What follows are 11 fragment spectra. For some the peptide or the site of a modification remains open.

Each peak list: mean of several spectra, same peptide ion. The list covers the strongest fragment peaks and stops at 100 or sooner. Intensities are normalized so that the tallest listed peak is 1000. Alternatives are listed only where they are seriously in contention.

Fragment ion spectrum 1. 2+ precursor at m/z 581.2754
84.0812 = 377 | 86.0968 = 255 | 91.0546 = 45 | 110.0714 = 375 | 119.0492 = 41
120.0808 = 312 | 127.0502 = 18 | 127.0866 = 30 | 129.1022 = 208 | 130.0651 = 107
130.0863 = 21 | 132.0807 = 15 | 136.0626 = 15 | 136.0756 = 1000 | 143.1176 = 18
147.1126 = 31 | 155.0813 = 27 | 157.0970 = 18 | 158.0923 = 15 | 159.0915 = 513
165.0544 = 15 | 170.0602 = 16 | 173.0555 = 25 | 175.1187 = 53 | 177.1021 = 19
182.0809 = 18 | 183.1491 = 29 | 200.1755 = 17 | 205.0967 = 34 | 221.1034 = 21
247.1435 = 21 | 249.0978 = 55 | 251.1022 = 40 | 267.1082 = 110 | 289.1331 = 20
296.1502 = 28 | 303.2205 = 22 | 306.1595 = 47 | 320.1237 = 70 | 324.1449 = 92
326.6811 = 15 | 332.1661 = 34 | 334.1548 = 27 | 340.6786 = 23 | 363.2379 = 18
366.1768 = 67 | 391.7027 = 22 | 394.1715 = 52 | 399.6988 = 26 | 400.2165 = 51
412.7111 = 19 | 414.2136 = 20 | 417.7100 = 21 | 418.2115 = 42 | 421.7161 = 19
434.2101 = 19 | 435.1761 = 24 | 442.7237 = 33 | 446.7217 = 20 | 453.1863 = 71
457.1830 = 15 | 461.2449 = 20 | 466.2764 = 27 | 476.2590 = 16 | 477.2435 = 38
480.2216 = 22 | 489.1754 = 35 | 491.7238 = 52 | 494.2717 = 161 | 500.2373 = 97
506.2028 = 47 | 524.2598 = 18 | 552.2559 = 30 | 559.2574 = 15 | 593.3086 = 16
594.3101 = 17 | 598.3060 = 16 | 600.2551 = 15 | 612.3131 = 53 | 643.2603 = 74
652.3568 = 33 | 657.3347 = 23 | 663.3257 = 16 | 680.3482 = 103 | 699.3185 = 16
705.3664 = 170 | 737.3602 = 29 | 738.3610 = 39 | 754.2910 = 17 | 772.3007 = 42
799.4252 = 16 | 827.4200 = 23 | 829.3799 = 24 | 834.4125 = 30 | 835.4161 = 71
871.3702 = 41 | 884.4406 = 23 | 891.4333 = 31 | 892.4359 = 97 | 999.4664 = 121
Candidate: DGFHPYNVGR
ID confidence: 0.90
Calculated monoisotopic mass: 1160.5363 Da; Cleavages seen: 4 of 9; Protein match: Bifunctional protein FolD (folD, P24186); Location: 121-130
Interpreted peaks: y1 at 175.1187, y6 at 705.3664, y7^2 at 421.7161, b2 at 173.0555, b3 at 320.1237, b4 at 457.1830, y1-17 at 158.0923, y5-17^2 at 296.1502, immonium H at 110.0714, immonium F at 120.0808, immonium Y at 136.0756

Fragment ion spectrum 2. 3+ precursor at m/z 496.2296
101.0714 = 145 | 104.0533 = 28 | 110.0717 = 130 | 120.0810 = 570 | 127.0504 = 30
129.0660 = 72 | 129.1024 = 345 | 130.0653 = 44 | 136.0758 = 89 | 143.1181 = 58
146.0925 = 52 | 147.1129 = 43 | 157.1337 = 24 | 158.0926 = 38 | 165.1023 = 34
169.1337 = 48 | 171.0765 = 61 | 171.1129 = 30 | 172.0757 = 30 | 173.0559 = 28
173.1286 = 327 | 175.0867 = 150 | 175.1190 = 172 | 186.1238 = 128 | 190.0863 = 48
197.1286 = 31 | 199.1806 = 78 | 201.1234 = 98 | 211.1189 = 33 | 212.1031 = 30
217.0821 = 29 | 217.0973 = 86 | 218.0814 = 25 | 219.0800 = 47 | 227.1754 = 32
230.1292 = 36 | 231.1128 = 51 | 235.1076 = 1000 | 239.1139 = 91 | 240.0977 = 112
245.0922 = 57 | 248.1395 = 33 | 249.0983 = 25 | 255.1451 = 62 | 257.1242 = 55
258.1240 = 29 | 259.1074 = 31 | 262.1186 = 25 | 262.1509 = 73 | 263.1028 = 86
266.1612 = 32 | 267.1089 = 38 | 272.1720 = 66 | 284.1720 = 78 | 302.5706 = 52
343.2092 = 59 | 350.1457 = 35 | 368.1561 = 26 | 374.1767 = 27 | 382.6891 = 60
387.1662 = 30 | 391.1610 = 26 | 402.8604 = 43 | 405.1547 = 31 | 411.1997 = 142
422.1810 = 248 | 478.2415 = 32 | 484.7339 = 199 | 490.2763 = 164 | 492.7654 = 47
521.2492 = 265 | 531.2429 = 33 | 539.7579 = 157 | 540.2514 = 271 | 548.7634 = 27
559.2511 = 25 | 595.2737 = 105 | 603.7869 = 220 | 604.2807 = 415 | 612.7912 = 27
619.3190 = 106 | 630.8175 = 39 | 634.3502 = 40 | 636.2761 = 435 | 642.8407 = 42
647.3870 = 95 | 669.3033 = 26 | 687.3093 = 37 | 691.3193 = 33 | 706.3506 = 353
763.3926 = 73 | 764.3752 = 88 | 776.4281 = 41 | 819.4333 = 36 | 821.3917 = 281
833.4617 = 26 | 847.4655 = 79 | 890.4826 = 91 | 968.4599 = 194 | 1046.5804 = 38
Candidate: DFQQFGKDVC(cam)SR
ID confidence: 0.99
Calculated monoisotopic mass: 1485.6671 Da; Cleavages seen: 10 of 11; Protein match: Uncharacterized protein YggN (yggN, P0ADS9); Location: 212-223
Interpreted peaks: y1 at 175.1190, y2 at 262.1509, y3 at 422.1810, y4 at 521.2492, y5 at 636.2761, y6 at 764.3752, y6^2 at 382.6891, y7 at 821.3917, y7^2 at 411.1997, y8 at 968.4599, y8^2 at 484.7339, y9^2 at 548.7634, y10^2 at 612.7912, b2 at 263.1028, b3 at 391.1610, y1-17 at 158.0926, y3-17 at 405.1547, y6-17^2 at 374.1767, y9-18^2 at 539.7579, y9-17^2 at 540.2514, y10-18^2 at 603.7869, b2-18 at 245.0922, a2 at 235.1076, int GK at 186.1238, int QQ at 257.1242, immonium Q at 101.0714, immonium F at 120.0810

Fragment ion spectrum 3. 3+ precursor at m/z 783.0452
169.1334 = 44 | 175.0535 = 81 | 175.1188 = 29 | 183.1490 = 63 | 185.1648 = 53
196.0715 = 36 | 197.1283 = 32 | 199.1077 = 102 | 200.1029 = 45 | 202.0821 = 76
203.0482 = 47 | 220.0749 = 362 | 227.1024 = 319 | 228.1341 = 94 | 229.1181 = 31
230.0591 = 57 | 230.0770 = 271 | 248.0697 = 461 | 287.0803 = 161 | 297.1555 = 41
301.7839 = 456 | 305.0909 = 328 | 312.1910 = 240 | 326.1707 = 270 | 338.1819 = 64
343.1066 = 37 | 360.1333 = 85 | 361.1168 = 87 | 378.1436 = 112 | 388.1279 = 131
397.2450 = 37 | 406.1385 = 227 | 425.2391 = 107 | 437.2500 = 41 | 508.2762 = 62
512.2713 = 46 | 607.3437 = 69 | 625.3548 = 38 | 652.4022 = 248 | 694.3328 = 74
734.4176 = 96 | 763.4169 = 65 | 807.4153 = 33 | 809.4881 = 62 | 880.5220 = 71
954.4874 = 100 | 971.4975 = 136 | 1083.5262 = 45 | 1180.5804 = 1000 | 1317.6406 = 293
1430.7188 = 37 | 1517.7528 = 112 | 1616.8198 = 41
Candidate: C(cam)SGTPEVVSLHPEFISMFGPR
ID confidence: 0.99
Calculated monoisotopic mass: 2346.1137 Da; Cleavages seen: 13 of 20; Protein match: Zinc import ATP-binding protein ZnuC (znuC, P0A9X1); Location: 200-220
Interpreted peaks: y1 at 175.1188, y6 at 694.3328, y7 at 807.4153, y8 at 954.4874, y9 at 1083.5262, y10 at 1180.5804, y11 at 1317.6406, y12 at 1430.7188, y13 at 1517.7528, y14 at 1616.8198, y17^2 at 971.4975, b2 at 248.0697, b3 at 305.0909, b4 at 406.1385, b2-18 at 230.0591, b3-18 at 287.0803, b4-18 at 388.1279, a2 at 220.0749, a4 at 378.1436, int TP at 199.1077, int PE at 227.1024, int EV at 229.1181, int PEV at 326.1707, int SLH at 338.1819, int PEVV at 425.2391, int VSLH at 437.2500, int PEVVS at 512.2713, int PEVVSL at 625.3548

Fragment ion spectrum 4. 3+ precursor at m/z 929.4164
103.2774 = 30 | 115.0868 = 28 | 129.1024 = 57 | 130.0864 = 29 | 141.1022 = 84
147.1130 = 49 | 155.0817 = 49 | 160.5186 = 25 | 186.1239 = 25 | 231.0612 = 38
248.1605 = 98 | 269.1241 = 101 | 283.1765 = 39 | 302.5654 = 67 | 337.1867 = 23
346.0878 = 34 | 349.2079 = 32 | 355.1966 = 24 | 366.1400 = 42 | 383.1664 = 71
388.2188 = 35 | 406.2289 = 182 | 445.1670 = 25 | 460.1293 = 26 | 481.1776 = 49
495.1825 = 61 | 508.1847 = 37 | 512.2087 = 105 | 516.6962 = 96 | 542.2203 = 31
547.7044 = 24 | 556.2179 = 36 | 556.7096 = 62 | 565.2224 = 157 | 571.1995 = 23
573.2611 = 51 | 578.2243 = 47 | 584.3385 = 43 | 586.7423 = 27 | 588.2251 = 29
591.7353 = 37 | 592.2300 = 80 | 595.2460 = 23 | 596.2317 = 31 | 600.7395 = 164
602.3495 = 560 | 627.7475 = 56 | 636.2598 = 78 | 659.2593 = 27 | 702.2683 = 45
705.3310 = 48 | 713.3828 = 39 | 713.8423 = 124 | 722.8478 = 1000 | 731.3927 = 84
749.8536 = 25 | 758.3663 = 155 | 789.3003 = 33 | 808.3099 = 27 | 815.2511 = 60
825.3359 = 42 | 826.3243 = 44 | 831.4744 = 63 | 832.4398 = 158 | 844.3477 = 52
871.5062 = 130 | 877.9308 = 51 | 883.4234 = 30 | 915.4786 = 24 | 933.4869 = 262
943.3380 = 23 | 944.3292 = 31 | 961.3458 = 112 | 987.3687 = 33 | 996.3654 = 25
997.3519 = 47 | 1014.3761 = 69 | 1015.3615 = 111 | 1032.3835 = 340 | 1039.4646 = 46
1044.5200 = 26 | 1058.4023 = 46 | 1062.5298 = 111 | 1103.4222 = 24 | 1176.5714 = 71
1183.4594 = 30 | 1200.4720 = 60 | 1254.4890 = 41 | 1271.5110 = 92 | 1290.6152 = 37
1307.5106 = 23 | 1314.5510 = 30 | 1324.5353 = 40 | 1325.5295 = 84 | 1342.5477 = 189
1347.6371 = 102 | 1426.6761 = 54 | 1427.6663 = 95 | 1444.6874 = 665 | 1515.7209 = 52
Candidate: DDDNKNSGDAPAAAPGNNETTEPVGTTK
ID confidence: 0.99
Calculated monoisotopic mass: 2785.2275 Da; Cleavages seen: 24 of 27
Interpreted peaks: y1 at 147.1130, y2 at 248.1605, y3 at 349.2079, y4 at 406.2289, y6 at 602.3495, y7 at 731.3927, y8 at 832.4398, y9 at 933.4869, y10 at 1062.5298, y11 at 1176.5714, y12 at 1290.6152, y13 at 1347.6371, y14 at 1444.6874, y14^2 at 722.8478, y15 at 1515.7209, y15^2 at 758.3663, y18^2 at 877.9308, b2 at 231.0612, b3 at 346.0878, b4 at 460.1293, b5 at 588.2251, b6 at 702.2683, b7 at 789.3003, b9 at 961.3458, b9^2 at 481.1776, b10 at 1032.3835, b10^2 at 516.6962, b11^2 at 565.2224, b12 at 1200.4720, b12^2 at 600.7395, b13 at 1271.5110, b13^2 at 636.2598, b14 at 1342.5477, y1-18 at 129.1024, y1-17 at 130.0864, y4-18 at 388.2188, y6-18 at 584.3385, y7-18 at 713.3828, y9-18 at 915.4786, y10-18 at 1044.5200, y14-18 at 1426.6761, y14-17 at 1427.6663, y14-18^2 at 713.8423, y15-17^2 at 749.8536, b5-17 at 571.1995, b9-18 at 943.3380, b9-17 at 944.3292, b10-18 at 1014.3761, b10-17 at 1015.3615, b10-17^2 at 508.1847, b11-18^2 at 556.2179, b11-17^2 at 556.7096, b12-18^2 at 591.7353, b12-17^2 at 592.2300, b13-17 at 1254.4890, b13-17^2 at 627.7475, b14-18 at 1324.5353, b14-17 at 1325.5295, a14 at 1314.5510, int PG at 155.0817, int PGN at 269.1241, int PVGT at 355.1966, int PGNN at 383.1664, int PGNNE at 512.2087

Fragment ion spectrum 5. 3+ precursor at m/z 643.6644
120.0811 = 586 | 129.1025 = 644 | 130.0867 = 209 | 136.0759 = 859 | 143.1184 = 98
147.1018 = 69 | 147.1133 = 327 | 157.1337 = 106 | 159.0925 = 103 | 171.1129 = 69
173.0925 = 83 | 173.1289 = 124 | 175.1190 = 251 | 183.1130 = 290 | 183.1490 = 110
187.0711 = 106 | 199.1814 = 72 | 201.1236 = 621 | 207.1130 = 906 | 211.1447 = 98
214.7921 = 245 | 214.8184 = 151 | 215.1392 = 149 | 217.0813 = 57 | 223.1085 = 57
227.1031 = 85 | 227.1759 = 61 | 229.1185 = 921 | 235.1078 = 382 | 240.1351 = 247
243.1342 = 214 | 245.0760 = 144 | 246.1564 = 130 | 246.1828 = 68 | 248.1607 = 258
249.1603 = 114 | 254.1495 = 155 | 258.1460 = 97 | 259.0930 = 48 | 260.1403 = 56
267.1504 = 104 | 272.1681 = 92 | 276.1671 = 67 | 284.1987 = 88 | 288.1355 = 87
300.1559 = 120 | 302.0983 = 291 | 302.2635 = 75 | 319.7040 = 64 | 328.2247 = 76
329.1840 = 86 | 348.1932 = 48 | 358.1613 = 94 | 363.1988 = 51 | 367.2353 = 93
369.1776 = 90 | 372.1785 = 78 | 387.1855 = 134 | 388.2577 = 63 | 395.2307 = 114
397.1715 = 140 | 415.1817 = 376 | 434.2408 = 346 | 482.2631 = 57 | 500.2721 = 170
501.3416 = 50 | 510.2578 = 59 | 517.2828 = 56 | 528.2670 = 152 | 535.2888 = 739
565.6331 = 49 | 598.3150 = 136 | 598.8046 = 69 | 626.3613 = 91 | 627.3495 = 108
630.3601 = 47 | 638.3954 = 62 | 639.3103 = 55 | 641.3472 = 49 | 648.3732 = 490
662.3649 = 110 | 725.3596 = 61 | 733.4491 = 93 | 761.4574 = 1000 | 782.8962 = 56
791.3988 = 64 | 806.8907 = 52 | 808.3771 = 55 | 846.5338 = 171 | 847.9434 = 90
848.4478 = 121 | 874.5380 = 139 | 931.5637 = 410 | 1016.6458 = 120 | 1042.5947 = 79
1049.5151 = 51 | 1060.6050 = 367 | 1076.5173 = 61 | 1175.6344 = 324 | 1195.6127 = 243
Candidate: AYLEEKPEMAEHLAAVK
ID confidence: 0.99
Calculated monoisotopic mass: 1927.9713 Da; Cleavages seen: 10 of 16; Protein match: Orotate phosphoribosyltransferase (pyrE, P0A7E3); Location: 189-205
Interpreted peaks: y1 at 147.1133, y2 at 246.1828, y4 at 388.2577, y5 at 501.3416, y6 at 638.3954, y6^2 at 319.7040, y11 at 1195.6127, y11^2 at 598.3150, y12^2 at 662.3649, y14^2 at 791.3988, y15^2 at 847.9434, y15^3 at 565.6331, b2 at 235.1078, b3 at 348.1932, b14^2 at 806.8907, y1-18 at 129.1025, y1-17 at 130.0867, y14-17^2 at 782.8962, a2 at 207.1130, int EEK-18 at 369.1776, int LEE at 372.1785, int EEK at 387.1855, int LEEK at 500.2721, immonium Y at 136.0759, y15^2 13C at 848.4478

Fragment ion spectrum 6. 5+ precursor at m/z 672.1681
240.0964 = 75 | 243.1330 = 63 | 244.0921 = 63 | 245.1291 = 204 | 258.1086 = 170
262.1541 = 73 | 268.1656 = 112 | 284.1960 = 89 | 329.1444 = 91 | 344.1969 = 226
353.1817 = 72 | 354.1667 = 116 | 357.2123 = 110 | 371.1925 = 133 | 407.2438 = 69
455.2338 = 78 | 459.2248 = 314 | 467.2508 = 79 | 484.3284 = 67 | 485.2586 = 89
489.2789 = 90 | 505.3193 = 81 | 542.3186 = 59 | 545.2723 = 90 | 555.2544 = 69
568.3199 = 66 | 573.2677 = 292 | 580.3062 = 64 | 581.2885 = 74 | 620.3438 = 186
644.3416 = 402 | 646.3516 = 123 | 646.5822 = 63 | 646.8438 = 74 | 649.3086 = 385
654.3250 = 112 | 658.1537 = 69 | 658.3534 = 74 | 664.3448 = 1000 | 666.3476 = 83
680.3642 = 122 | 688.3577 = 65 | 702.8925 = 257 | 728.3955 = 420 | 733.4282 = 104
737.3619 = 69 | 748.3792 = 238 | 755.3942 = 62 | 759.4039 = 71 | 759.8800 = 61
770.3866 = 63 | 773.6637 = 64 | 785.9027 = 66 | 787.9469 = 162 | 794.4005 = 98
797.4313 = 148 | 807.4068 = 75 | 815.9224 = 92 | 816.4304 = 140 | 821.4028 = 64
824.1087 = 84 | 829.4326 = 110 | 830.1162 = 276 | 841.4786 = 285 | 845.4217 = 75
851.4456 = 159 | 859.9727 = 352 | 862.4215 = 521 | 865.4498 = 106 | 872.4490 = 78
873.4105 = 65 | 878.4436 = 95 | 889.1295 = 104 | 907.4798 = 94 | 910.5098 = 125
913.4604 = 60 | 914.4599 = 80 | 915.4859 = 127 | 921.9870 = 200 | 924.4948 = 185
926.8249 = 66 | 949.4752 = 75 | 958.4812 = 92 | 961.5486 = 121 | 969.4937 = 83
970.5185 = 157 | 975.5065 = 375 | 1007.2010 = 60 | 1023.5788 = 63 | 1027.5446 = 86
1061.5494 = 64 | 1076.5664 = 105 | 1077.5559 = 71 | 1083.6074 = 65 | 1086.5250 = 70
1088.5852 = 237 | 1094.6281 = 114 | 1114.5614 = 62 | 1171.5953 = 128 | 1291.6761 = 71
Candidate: APVAGALLIWDKGGEFKDTGHVAIITQLHGNK
ID confidence: 0.90
Calculated monoisotopic mass: 3355.8041 Da; Cleavages seen: 9 of 31; Protein match: Bifunctional glutathionylspermidine synthetase/amidase (gss, P0AES0); Location: 111-142
Interpreted peaks: y4 at 455.2338, y5 at 568.3199, y7 at 797.4313, y8 at 910.5098, y9 at 1023.5788, y10 at 1094.6281, y20^2 at 1061.5494, b3 at 268.1656, b6 at 467.2508, b24^3 at 816.4304

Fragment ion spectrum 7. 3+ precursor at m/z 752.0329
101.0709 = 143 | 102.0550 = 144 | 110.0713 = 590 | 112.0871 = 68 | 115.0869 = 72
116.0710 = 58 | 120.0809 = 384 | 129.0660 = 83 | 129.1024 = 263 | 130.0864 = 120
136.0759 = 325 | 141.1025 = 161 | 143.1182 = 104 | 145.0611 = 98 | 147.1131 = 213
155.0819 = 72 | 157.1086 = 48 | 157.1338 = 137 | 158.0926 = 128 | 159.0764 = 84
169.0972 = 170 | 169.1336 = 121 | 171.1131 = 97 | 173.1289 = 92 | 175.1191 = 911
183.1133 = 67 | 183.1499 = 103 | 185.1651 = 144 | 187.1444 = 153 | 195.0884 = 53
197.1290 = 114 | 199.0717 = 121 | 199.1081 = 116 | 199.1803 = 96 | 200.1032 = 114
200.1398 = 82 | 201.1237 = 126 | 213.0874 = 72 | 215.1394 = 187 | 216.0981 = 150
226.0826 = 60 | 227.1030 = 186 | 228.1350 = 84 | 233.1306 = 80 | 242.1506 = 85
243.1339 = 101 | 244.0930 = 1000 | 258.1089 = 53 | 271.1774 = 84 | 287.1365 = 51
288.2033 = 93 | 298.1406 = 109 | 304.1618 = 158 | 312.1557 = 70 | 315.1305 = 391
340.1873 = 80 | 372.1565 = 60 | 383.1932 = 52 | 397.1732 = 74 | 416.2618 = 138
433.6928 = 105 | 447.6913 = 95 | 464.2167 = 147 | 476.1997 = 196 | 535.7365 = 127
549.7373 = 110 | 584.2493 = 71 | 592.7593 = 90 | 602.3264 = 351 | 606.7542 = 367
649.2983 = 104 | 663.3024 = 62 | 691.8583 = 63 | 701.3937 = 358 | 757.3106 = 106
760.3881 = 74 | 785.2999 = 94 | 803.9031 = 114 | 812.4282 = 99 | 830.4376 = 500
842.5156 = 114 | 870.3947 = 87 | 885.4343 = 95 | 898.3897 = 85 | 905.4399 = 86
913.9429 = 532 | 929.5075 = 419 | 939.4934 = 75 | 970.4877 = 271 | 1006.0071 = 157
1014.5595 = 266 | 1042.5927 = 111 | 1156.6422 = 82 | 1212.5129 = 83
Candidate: APELM(ox)IDGEMHGDAALVEAIR
ID confidence: 0.55
Also possible: APELMIDGEM(ox)HGDAALVEAIR, probability 0.35
Positional isomers that this scan does not fully resolve.
Protein match: NADP-dependent malic enzyme (maeB, P76558); Location: 659-679
Interpreted peaks, assuming the first: y1 at 175.1191, y2 at 288.2033, y8 at 842.5156, y10 at 1014.5595, b2 at 169.0972, b3 at 298.1406, y1-18 at 157.1086, y1-17 at 158.0926, y2-17 at 271.1774, a2 at 141.1025, int GDA at 244.0930, int DAA at 258.1089, int GDAA at 315.1305, int PEL at 340.1873, immonium E at 102.0550, immonium H at 110.0713, immonium R-17 at 112.0871

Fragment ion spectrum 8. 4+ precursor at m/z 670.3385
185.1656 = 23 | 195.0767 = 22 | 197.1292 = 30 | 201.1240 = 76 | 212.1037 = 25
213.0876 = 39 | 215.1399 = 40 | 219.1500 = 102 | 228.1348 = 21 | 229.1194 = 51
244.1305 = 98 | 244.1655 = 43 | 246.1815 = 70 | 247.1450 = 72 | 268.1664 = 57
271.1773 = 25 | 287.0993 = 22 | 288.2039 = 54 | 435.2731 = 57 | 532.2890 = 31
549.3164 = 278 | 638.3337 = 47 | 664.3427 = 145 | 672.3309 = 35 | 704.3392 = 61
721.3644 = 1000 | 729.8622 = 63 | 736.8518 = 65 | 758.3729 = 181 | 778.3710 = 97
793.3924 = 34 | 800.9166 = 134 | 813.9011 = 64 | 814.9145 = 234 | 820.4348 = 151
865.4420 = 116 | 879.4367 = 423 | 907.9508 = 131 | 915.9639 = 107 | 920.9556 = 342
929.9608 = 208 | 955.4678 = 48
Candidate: ATIPWDRDRFAEGLETVGDNFLR
ID confidence: 0.99
Calculated monoisotopic mass: 2677.3249 Da; Cleavages seen: 11 of 22; Protein match: 3-deoxy-manno-octulosonate cytidylyltransferase (kdsB, P04951); Location: 158-180
Interpreted peaks: y2 at 288.2039, y3 at 435.2731, y4 at 549.3164, y5 at 664.3427, y6 at 721.3644, y7 at 820.4348, b8 at 955.4678, b12^2 at 729.8622, b13^2 at 758.3729, b14^2 at 814.9145, b15^2 at 879.4367, b16^2 at 929.9608, y2-17 at 271.1773, y4-17 at 532.2890, y6-17 at 704.3392, b3-18 at 268.1664, b16-18^2 at 920.9556, int TI-18 at 197.1292, int TV at 201.1240, int TI at 215.1399, int GDN at 287.0993

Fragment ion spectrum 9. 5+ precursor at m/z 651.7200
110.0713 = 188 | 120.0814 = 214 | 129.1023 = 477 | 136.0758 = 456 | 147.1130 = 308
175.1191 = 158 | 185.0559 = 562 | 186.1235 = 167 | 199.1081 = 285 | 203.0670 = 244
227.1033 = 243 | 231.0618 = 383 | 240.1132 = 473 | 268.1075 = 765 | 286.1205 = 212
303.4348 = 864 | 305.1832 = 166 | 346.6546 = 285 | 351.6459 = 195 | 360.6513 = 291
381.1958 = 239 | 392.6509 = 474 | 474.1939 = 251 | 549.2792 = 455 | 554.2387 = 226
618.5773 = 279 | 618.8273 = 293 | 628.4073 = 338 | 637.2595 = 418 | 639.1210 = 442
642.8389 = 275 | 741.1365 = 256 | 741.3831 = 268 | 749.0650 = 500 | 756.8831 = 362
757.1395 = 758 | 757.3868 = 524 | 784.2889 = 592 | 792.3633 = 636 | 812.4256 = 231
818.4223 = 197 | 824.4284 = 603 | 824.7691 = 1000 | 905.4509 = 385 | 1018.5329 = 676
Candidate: DDSRYM(ox)PESM(ox)DIVHYVDKLDGKPLLTGK
ID confidence: 0.90
Calculated monoisotopic mass: 3253.5635 Da; Cleavages seen: 8 of 27; Protein match: Glutaredoxin 2 (grxB, P0AC59); Location: 54-81
Interpreted peaks: y1 at 147.1130, y3 at 305.1832, y6 at 628.4073, y20^3 at 749.0650, y22^3 at 824.4284, b2 at 231.0618, b4 at 474.1939, b5 at 637.2595, b6 at 784.2889, b6^2 at 392.6509, y1-18 at 129.1023, y2-18 at 186.1235, a2 at 203.0670, int SRYM(ox) at 554.2387, immonium H at 110.0713, immonium Y at 136.0758, y22^3 13C at 824.7691

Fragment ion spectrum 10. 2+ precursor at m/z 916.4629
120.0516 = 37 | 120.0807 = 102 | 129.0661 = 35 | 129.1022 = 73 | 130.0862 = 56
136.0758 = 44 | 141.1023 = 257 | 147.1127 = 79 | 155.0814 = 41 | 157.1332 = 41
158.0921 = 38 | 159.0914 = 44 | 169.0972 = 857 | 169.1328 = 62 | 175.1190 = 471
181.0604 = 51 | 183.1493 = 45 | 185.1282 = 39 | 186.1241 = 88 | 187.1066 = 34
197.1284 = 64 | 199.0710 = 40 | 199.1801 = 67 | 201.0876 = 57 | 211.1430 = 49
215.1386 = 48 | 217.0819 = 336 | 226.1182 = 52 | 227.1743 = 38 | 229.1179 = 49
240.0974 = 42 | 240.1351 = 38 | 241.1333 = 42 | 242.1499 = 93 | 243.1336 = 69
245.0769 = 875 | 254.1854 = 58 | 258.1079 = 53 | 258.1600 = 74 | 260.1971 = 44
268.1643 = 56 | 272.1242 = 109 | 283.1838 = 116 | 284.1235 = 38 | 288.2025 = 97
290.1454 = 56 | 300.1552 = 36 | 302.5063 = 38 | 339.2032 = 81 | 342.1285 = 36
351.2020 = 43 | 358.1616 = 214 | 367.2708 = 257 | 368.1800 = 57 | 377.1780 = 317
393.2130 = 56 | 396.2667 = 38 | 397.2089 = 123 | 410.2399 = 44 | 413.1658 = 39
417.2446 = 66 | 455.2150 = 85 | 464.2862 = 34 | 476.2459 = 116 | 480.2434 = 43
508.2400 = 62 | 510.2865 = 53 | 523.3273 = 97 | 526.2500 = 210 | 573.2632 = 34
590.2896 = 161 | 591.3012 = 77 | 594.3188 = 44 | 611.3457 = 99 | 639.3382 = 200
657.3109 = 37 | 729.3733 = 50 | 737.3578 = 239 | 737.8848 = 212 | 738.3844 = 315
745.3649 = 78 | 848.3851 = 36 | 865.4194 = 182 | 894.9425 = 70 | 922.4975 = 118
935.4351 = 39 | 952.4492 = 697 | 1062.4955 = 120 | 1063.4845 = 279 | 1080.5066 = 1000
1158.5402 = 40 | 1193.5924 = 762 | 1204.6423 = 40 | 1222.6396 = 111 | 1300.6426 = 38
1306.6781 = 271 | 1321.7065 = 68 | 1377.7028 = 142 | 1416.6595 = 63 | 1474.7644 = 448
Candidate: DELPALIQSQFNVSDR
ID confidence: 0.99
Calculated monoisotopic mass: 1830.9112 Da; Cleavages seen: 14 of 15
Interpreted peaks: y1 at 175.1190, y2 at 290.1454, y3 at 377.1780, y4 at 476.2459, y5 at 590.2896, y6 at 737.3578, y7 at 865.4194, y8 at 952.4492, y9 at 1080.5066, y10 at 1193.5924, y11 at 1306.6781, y12 at 1377.7028, y13 at 1474.7644, y13^2 at 737.8848, b2 at 245.0769, b3 at 358.1616, b4 at 455.2150, b5 at 526.2500, b6 at 639.3382, y1-17 at 158.0921, y5-17 at 573.2632, y7-17 at 848.3851, y9-18 at 1062.4955, y9-17 at 1063.4845, y13-17^2 at 729.3733, b5-18 at 508.2400, a2 at 217.0819, a6 at 611.3457, int PA-28 at 141.1023, int AL-28 at 157.1332, int PA at 169.0972, int LP-28 at 183.1493, int AL at 185.1282, int VS at 187.1066, int LI-28 at 199.1801, int LP at 211.1430, int EL-28 at 215.1386, int LI at 227.1743, int IQ at 242.1499, int EL at 243.1336, int PALIQ at 523.3273, immonium F at 120.0807, y5 13C at 591.3012, y13^2 13C at 738.3844

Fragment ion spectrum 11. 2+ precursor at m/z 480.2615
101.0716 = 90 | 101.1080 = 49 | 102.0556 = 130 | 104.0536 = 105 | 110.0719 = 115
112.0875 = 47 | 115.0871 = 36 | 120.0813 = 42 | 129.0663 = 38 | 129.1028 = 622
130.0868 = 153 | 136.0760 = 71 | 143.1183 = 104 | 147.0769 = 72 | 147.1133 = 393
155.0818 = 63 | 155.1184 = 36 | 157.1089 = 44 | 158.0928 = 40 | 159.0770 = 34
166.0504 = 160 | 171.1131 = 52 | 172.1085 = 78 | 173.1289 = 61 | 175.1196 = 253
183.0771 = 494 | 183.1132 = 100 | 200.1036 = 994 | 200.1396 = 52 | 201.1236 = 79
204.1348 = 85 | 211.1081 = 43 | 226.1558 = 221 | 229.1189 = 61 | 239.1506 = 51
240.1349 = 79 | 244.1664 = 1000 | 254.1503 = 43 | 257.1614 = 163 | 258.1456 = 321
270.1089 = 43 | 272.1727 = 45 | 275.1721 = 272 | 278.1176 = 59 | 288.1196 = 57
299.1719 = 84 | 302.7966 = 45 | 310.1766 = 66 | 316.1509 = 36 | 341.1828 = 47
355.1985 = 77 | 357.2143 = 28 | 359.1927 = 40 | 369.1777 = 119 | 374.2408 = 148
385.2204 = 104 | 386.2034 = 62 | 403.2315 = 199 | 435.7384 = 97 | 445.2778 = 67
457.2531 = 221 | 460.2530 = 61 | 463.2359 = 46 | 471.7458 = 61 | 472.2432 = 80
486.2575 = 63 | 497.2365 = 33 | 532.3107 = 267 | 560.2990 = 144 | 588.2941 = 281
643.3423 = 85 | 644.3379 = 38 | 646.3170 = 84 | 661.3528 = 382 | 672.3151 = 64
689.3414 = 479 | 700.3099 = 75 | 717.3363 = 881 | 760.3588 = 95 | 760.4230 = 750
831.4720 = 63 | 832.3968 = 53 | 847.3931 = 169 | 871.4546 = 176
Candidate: AQVESAVQK
ID confidence: 0.99
Calculated monoisotopic mass: 958.5084 Da; Cleavages seen: 7 of 8
Interpreted peaks: y1 at 147.1133, y2 at 275.1721, y3 at 374.2408, y4 at 445.2778, y5 at 532.3107, y6 at 661.3528, y7 at 760.4230, b2 at 200.1036, b3 at 299.1719, y1-18 at 129.1028, y1-17 at 130.0868, y2-18 at 257.1614, y2-17 at 258.1456, y3-17 at 357.2143, y6-18 at 643.3423, y8-17 at 871.4546, y8-18^2 at 435.7384, b2-17 at 183.0771, b5-18 at 497.2365, a2 at 172.1085, precursor-17^2 at 471.7458, int ESA-18 at 270.1089, int ESA at 288.1196, int VES at 316.1509, int SAVQ at 386.2034, immonium Q at 101.0716, immonium K at 101.1080, immonium E at 102.0556, y6-18 13C at 644.3379

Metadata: Sample organism: Escherichia coli. The spectra were recorded with HCD fragmentation.